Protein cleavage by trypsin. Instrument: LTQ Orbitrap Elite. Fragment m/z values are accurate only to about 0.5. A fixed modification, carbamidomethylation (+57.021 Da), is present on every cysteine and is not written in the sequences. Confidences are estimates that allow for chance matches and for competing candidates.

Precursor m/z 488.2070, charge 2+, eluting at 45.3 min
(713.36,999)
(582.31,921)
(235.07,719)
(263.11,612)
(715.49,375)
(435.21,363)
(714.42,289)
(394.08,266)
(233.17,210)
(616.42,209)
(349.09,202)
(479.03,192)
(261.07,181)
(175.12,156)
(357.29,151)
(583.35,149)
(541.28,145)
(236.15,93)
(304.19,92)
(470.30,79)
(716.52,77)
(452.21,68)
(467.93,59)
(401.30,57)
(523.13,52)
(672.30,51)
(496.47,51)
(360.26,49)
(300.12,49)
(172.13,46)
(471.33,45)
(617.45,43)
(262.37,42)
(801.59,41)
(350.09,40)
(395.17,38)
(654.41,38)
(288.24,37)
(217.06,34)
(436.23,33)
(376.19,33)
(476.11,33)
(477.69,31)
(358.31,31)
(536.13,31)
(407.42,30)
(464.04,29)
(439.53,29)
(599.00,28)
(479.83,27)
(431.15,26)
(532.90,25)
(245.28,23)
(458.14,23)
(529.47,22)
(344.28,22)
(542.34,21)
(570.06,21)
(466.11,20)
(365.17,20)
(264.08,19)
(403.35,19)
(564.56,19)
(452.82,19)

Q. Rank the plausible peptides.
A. DFMFMER
Estimated probability: 0.99
Not ruled out: none close

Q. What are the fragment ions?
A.
m/z 713.36: y5
m/z 582.31: y4
m/z 235.07: a2
m/z 263.11: b2
m/z 435.21: y3
m/z 714.42: y5 iso1
m/z 394.08: b3
m/z 479.03: precursor-18^2
m/z 175.12: y1
m/z 357.29: y5^2
m/z 583.35: y4 iso1
m/z 541.28: b4
m/z 304.19: y2
m/z 523.13: b4-18
m/z 672.30: b5
m/z 395.17: b3 iso1
m/z 436.23: y3 iso1
m/z 376.19: b3-18
m/z 542.34: b4 iso1

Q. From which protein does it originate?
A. Uncharacterized protein (Tb06.26G9.580, Q587C2), residues 159 to 165.

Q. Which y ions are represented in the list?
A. y1, y2, y3, y4 and y5.

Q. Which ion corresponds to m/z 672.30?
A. It is b5 at m/z 672.30: the first 5 residues (DFMFM), charge 1+.

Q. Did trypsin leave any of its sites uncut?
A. No missed sites.